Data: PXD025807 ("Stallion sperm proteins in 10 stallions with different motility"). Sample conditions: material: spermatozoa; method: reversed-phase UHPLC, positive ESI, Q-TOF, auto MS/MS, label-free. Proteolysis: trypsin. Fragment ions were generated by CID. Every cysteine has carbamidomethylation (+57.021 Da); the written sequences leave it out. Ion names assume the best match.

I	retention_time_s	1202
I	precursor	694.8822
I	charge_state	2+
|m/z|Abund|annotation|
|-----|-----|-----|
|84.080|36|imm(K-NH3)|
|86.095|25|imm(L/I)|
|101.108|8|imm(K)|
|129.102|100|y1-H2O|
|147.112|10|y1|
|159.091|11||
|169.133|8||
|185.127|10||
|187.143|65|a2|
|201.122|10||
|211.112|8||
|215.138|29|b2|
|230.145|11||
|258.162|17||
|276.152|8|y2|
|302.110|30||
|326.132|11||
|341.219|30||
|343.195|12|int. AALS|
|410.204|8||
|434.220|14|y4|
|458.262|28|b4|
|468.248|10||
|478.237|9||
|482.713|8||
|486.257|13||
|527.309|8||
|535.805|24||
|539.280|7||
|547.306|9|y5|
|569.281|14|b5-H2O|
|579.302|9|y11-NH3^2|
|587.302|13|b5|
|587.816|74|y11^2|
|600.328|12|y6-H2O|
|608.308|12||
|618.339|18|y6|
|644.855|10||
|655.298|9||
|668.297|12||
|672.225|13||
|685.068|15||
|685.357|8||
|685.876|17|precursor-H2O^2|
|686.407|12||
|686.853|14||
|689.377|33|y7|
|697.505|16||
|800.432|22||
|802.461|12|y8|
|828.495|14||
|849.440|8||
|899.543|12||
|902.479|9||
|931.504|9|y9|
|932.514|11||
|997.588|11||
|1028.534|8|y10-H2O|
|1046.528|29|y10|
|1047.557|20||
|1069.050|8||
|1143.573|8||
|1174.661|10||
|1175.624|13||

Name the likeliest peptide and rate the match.
TLKDEIAALSAEK (99%)